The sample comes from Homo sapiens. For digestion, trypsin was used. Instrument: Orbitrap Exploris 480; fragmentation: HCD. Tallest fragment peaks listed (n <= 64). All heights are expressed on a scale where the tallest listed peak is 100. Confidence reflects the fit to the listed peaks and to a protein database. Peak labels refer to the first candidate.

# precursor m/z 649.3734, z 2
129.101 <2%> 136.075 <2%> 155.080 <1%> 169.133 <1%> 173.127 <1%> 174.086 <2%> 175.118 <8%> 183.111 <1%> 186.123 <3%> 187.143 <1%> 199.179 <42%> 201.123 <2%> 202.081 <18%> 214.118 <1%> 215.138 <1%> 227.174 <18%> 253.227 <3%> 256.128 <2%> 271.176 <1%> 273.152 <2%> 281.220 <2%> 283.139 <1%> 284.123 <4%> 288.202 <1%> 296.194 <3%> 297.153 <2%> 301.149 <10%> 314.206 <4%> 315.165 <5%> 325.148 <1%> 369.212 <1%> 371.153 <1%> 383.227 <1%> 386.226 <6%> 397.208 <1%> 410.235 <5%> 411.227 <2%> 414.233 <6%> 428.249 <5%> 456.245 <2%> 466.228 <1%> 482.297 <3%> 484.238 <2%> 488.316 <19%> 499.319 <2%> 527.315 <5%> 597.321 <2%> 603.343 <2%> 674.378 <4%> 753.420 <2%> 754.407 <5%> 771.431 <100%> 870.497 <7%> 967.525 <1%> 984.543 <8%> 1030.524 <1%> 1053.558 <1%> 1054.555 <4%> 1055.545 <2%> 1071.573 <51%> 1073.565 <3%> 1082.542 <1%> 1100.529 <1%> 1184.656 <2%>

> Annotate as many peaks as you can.
| m/z | ion |
|---|---|
| 173.127 | int. IS-CO |
| 174.086 | int. SN-CO |
| 175.118 | y1 |
| 183.111 | int. IS-H2O |
| 186.123 | int. NV-CO |
| 199.179 | a2 |
| 201.123 | int. IS |
| 202.081 | int. SN |
| 214.118 | int. NV |
| 227.174 | b2 |
| 271.176 | y2-NH3 |
| 283.139 | int. SNV-H2O |
| 284.123 | int. PAD |
| 288.202 | y2 |
| 296.194 | b3-H2O |
| 297.153 | int. ISN-H2O |
| 301.149 | int. SNV |
| 314.206 | b3 |
| 315.165 | int. ISN |
| 371.153 | int. PADS |
| 410.235 | b4-H2O |
| 414.233 | int. ISNV |
| 428.249 | b4 |
| 484.238 | int. PADSL |
| 488.316 | y4 |
| 499.319 | a5 |
| 527.315 | b5 |
| 597.321 | int. PADSLI |
| 603.343 | y5 |
| 674.378 | y6 |
| 753.420 | y7-H2O |
| 754.407 | y7-NH3 |
| 771.431 | y7 |
| 870.497 | y8 |
| 984.543 | y9 |
| 1053.558 | y10-H2O |
| 1054.555 | y10-NH3 |
| 1071.573 | y10 |
| 1184.656 | y11 |

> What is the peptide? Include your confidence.
IISNVPADSLIR
Confidence: confident, 99%